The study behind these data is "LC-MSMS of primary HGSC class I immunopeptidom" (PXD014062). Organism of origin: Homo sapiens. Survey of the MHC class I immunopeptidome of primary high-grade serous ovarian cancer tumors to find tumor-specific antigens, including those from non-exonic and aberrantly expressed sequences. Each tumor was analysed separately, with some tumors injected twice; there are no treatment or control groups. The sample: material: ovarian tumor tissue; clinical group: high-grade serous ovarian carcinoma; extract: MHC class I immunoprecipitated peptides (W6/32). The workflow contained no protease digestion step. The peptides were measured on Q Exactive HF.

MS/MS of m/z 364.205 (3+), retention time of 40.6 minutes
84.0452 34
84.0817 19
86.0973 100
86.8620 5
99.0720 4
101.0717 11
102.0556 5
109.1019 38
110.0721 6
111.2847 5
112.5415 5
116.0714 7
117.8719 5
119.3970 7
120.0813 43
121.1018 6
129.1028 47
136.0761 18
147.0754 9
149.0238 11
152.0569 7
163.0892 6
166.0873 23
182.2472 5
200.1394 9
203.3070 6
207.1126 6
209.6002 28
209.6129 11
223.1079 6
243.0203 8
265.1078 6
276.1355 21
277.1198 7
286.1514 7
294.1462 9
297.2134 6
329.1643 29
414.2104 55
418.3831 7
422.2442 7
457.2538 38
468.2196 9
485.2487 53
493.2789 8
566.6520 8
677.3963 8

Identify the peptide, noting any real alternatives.
REQALAKQF [firm, 99%]

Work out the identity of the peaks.
86.0973  imm. L/I
414.2104  b3
485.2487  b4
120.0813  imm. F
457.2538  a4
84.0452  imm. E-H2O
166.0873  y1
276.1355  y2-H2O
84.0817  imm. K-NH3
101.0717  imm. Q
294.1462  y2
200.1394  int AK
468.2196  b4-NH3
677.3963  y6
493.2789  y4
277.1198  y2-NH3
286.1514  b2
422.2442  y3
102.0556  imm. E

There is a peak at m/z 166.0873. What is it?
m/z: 166.0873 | Ion: y1 | Description: the last residue (F), charge 1+

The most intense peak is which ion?
The peak at m/z 86.0973 belongs to imm. L/I, i.e. the immonium ion of leucine or isoleucine.

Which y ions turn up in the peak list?
y1, y2, y3, y4 and y6.

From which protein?
CYFIP-related Rac1 interactor B (CYRIB, Q9NUQ9), residues 124 to 132.